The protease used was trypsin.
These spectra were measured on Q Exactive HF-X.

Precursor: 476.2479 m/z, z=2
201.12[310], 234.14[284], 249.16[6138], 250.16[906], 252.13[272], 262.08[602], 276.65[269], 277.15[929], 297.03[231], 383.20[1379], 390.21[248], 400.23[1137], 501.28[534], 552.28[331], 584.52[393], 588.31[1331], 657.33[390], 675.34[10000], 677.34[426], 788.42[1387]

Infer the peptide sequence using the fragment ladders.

A precursor at m/z 476.2479 with charge 2+ means a neutral mass of 950.481 Da.

From a start of water plus a proton (19.018), the y ions read from the C-terminal end:
y(n) 400.23: +381.21 = a gap, not read here
y(n) 501.28: +101.05 = T
y(n) 588.31: +87.03 = S
y(n) 675.34: +87.03 = S
y(n) 788.42: +113.08 = L/I
Spacing between the final y ion and MH+: 163.07 = Y

Result: YLSST<gap 381.21>, incomplete where a mass is shown. Leu and Ile weigh the same, so both are written L.

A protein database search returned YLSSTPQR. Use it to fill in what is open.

The gap of 381.21 is PQR, calculated 381.212.
Peptide mass: 950.482 Da (calculated).

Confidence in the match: 99%
Assignments: 249.16: a2, 277.15: b2, 383.20: y3-NH3, 400.23: y3, 501.28: y4, 588.31: y5, 657.33: y6-H2O, 675.34: y6, 788.42: y7